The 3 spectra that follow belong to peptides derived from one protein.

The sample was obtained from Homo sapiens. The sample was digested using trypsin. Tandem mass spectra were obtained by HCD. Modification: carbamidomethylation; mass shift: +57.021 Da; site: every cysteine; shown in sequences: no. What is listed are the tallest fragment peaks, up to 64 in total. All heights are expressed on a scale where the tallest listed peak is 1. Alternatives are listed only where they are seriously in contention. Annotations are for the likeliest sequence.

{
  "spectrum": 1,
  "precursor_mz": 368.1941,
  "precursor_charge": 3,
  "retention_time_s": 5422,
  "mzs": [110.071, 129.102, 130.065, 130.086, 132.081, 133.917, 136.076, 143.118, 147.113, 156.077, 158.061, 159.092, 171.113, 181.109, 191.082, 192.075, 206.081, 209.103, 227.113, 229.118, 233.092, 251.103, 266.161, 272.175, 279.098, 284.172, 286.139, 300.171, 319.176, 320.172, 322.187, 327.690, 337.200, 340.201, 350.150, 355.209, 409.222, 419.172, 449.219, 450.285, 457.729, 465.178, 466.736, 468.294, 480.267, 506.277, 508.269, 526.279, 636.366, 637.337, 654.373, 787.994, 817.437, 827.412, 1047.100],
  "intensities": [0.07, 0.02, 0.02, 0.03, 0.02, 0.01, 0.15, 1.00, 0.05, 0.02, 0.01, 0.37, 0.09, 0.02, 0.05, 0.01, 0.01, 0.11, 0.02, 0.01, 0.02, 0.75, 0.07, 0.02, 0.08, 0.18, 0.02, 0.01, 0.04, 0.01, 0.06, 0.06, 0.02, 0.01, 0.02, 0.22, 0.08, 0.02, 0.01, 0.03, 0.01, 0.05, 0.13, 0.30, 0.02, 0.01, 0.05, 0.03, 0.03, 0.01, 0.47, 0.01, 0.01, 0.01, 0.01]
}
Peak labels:
y1 147.11
y2 284.17
y3 355.21
y4 468.29
y5 654.37
y5 2+ 327.69
y6 817.44
y6 2+ 409.22
y7 2+ 466.74
b2 171.11
b3 286.14
y1-H2O 129.10
y1-NH3 130.09
y2-H2O 266.16
y3-H2O 337.20
y4-H2O 450.29
y5-NH3 2+ 319.18
y7-H2O 2+ 457.73
a2 143.12
internal AH-CO 181.11
internal AH 209.10
internal ID 229.12
internal DY-CO 251.10
internal WL-CO 272.18
internal DY 279.10
internal WL 300.17
internal LAH 322.19
internal YW 350.15
internal DYW 465.18
internal WLAH 508.27
imm(H) 110.07
imm(Y) 136.08
imm(W) 159.09
Leading candidate: GIDYWLAHK
Confidence: confident

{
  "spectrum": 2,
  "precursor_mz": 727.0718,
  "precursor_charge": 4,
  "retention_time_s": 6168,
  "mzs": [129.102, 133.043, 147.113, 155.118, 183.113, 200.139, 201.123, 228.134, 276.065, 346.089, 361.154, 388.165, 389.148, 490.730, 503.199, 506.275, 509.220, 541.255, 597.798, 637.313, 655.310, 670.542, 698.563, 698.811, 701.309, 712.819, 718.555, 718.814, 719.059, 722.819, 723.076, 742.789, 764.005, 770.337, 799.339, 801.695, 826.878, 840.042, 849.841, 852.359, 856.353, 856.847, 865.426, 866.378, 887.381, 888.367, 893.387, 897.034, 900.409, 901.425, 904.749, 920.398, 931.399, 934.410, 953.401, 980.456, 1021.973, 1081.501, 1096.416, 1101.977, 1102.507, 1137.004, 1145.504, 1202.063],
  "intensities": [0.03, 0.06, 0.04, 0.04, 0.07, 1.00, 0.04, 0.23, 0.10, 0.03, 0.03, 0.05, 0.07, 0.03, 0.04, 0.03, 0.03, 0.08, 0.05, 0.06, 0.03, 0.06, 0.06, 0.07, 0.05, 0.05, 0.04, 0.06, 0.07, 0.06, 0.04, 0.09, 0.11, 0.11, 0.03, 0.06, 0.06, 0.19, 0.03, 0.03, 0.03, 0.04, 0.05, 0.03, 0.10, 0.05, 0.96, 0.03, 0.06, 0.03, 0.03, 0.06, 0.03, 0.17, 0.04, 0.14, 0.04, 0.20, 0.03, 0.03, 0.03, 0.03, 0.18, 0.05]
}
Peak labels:
y1 147.11
y4 506.28
y5 637.31
y7 865.43
y8 980.46
y8 2+ 490.73
y9 1081.50
y9 2+ 541.26
y10 2+ 597.80
y11 2+ 655.31
y12 2+ 712.82
y13 2+ 770.34
y14 2+ 826.88
y15 2+ 900.41
y17 2+ 1021.97
y19 2+ 1145.50
y19 3+ 764.01
y20 3+ 801.70
y21 3+ 840.04
y22 3+ 893.39
y23 4+ 698.56
b2 228.13
b3 388.17
b14 2+ 856.35
b23 3+ 920.40
y1-H2O 129.10
a2 200.14
precursor-NH3 4+ 722.82
internal IS-H2O 183.11
internal IS 201.12
internal CD 276.07
internal DDD 346.09
internal ISC 361.15
internal ICD 389.15
imm(C(cam)) 133.04
y23 4+ isotope 698.81
precursor-NH3 4+ isotope 723.08
b14 2+ isotope 856.85
Leading candidate: NICDISCDKFLDDDITDDIMCAKK
Confidence: confident

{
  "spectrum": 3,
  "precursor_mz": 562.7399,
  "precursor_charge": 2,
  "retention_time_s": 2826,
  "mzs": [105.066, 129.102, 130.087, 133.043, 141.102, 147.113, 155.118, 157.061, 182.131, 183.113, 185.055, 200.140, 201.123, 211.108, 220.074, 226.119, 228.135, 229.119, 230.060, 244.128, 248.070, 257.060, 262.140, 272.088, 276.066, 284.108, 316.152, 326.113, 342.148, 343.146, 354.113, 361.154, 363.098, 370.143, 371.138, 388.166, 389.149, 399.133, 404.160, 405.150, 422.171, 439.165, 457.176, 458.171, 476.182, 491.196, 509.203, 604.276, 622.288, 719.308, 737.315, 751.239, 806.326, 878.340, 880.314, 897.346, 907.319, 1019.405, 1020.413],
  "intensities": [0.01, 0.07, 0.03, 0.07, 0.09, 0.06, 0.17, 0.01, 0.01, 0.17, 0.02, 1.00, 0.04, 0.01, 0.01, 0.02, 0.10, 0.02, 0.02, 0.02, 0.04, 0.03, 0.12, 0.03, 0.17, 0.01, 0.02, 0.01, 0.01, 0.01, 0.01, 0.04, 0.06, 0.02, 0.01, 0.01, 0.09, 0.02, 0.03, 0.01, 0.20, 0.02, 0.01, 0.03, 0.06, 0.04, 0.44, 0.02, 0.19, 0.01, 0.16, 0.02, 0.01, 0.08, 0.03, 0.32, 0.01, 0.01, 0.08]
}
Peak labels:
y1 147.11
y2 262.14
y3 422.17
y4 509.20
y5 622.29
y6 737.32
y7 897.35
b2 228.14
b3 388.17
y1-H2O 129.10
y1-NH3 130.09
y2-H2O 244.13
y3-H2O 404.16
y4-H2O 491.20
y5-H2O 604.28
y6-H2O 719.31
y7-NH3 880.31
b2-NH3 211.11
b3-NH3 371.14
a2 200.14
internal IS-H2O 183.11
internal IS 201.12
internal SC-CO 220.07
internal DI 229.12
internal SC-H2O 230.06
internal SC 248.07
internal CD 276.07
internal DIS 316.15
internal ISC-H2O 343.15
internal ISC 361.15
internal SCD 363.10
internal ICD 389.15
internal CDIS 476.18
imm(C(cam)) 133.04
Leading candidate: NICDISCDK
Confidence: confident

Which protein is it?
Alpha-lactalbumin (LALBA, P00709).

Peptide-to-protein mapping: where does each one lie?
NICDISCDK (90-98), NICDISCDKFLDDDITDDIMCAKK (90-113), GIDYWLAHK (119-127).

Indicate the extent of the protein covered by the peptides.
Coverage 23% (33/142 residues).